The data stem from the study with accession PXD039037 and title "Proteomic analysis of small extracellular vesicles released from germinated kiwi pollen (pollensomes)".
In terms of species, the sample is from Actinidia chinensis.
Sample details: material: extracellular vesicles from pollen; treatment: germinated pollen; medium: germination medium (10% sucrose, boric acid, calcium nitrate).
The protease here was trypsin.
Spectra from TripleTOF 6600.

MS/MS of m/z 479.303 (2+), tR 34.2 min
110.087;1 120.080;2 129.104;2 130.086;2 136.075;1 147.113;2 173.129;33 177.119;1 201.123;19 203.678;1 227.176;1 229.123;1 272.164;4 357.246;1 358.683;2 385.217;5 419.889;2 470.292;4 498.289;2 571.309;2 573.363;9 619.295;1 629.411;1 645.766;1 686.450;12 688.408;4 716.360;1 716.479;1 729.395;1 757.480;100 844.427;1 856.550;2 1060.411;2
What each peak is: y1 = 147.11, y5 = 573.36, y6 = 686.45, y7 = 757.48, y8 = 856.55, b2 = 201.12, b3 = 272.16, y1-H2O = 129.10, y1-NH3 = 130.09, a2 = 173.13, precursor-H2O(2+) = 470.29, IL internal = 227.18
Proposed sequence: TVAIAEILK
Certainty: 50%
Other possibilities: TVAIAEIIK, probability 50%
The I/L forms fit the peaks equally well.
Measured neutral mass: 956.591 Da